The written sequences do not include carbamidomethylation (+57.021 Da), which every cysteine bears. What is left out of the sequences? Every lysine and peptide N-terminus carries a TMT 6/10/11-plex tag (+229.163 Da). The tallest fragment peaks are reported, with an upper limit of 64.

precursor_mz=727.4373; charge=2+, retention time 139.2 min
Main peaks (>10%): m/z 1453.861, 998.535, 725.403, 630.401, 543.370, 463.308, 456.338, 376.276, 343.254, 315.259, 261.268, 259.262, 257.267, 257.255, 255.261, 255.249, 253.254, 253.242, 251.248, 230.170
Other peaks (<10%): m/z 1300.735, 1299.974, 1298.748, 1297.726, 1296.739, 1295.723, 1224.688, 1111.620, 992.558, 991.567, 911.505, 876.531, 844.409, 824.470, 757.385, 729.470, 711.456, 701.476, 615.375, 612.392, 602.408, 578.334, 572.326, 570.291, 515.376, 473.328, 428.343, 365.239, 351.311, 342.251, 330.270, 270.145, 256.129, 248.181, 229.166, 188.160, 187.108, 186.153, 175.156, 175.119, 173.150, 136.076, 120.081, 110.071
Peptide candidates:
1) LISSVFDSK (0.99)
Molecular formula: C61[13C]8H114N12[15N]2O19
Monoisotopic mass: 1452.8594 Da
Mass error: +0.5 ppm
Cleavages seen: 8 of 8
Protein match: Myosin I (MGAL_10B044592, A0A8B6F770)
Protein's organism: Mytilus galloprovincialis
Fragment annotation: 230.170: whole tag, 343.254: b1, 463.308: y2, 315.259: a1, 630.401: b4, 456.338: b2, 725.403: y4, 998.535: y7, 543.370: b3, 376.276: y1, 1453.861: precursor, 1111.620: y8, 991.567: b7, 729.470: b5, 602.408: a4, 578.334: y3, 911.505: y6, 824.470: y5, 612.392: b4-H2O, 428.343: a2, 701.476: a5, 120.081: immonium F, 876.531: b6, 711.456: b5-H2O, 515.376: a3

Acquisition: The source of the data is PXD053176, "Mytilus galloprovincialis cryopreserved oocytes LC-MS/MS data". In terms of species, the sample is from Mytilus galloprovincialis. Digestion enzyme: trypsin. Measurements were performed with LTQ Orbitrap Elite as the instrument.